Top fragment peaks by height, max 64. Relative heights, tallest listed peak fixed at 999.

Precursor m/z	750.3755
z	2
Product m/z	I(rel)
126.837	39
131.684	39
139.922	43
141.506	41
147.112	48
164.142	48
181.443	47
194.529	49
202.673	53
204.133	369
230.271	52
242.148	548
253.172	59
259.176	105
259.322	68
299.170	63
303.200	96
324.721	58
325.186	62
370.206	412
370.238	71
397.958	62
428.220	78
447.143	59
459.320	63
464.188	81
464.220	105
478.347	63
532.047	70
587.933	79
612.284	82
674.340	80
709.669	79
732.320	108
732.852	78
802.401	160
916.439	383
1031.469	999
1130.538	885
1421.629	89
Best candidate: AGLQVDNGANEQVGK, firm, 99%
PTMs: none
Formula: C61H102N20O24
Bond coverage: 9 of 14
Observed mass: 1498.736 Da
Residues whose order the peaks leave open: A1-L3, G8-A9, N10-Q12
Annotation:
147.112 y1
204.133 y2
303.200 y3
674.340 y6
802.401 y8
916.439 y9
1031.469 y10
1130.538 y11
242.148 b3
370.206 b4
299.170 internal GLQ

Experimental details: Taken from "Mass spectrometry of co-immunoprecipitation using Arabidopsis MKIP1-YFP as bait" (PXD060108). The biological material was derived from Arabidopsis thaliana. Sample details: strain: Col-0; extract: anti-YFP co-immunoprecipitate. Proteolysis: trypsin. Instrument for these spectra: Q Exactive. The peak lists were processed by MaxQuant, which moves fragments of known charge to their 1+ m/z.